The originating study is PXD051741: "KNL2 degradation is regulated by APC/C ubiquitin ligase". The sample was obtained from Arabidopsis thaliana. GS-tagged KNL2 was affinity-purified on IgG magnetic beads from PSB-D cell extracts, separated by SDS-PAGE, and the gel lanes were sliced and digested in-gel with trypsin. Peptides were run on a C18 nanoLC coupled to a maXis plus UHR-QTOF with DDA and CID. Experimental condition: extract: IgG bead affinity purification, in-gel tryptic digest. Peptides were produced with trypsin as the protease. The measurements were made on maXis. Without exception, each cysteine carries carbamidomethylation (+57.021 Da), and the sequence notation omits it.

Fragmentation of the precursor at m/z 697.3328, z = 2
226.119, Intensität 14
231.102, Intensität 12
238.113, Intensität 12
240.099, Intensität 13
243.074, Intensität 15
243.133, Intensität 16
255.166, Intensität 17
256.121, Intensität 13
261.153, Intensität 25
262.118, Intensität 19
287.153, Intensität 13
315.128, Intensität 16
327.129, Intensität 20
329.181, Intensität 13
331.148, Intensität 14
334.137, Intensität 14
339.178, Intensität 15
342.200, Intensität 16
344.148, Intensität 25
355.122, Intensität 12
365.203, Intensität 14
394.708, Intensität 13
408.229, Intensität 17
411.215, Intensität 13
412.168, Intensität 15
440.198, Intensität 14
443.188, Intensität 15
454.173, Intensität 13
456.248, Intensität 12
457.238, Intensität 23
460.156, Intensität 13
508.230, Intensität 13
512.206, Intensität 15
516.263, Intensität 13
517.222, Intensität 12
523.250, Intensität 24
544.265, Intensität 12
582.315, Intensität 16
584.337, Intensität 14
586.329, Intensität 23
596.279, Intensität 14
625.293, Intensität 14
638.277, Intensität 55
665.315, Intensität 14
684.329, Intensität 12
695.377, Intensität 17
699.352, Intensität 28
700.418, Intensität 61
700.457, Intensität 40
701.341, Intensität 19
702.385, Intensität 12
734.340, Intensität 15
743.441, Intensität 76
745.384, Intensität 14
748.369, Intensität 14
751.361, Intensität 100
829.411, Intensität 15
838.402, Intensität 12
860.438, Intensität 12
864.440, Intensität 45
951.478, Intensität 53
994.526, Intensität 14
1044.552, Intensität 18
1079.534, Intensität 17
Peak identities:
  261.153 y2 +NK
  523.250 y4 +DF
  638.277 y5 +D
  751.361 y6 +L
  864.440 y7 +I
  951.478 y8 +S
  1079.534 y9 +Q
  315.128 b3 +ADQ
  443.188 b4 +Q
  734.340 y6-NH3
  512.206 b5-H2O
  625.293 b6-H2O
  329.181 int. QSI
  342.200 int. ILD
  344.148 int. LDD
  457.238 int. QQSI
Peptide call: ADQQSILDDFNK
Est. probability: 99%
Close rivals: nothing close
Modifications: none
Chemical formula: C59H92N16O23
Error: -0.8 ppm
Cleavages seen: 7 of 11